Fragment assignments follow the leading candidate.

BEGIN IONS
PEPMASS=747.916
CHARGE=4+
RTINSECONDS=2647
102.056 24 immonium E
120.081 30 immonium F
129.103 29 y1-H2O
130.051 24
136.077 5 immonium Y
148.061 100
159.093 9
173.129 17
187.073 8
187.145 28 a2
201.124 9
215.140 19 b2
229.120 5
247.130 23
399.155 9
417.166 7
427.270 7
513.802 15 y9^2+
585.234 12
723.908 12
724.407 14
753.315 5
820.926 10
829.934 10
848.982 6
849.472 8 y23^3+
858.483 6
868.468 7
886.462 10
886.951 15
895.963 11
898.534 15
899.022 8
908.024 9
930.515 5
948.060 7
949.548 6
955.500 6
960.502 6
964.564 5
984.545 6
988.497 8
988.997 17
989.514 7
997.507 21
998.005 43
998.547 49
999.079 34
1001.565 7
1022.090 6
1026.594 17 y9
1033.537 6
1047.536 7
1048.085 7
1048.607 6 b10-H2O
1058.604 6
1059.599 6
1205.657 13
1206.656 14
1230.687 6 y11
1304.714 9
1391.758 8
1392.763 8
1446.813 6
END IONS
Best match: TLVEAEVPVKYISEVTGFPEILDGRVK
Est. probability: 60%
Lower-ranked matches: none of these (40%)

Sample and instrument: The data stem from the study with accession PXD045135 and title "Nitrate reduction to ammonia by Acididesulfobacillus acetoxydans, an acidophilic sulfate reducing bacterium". Sample origin: Acididesulfobacillus acetoxydans. The sample: strain: DSM 29876; material: cells; medium: anoxic basal medium with glycerol and yeast extract; time: mid-exponential phase; treatment: sulfate as electron acceptor (20 mM sulfate). Enzyme used for proteolysis: trypsin. These are HCD spectra acquired on Orbitrap Exploris 480.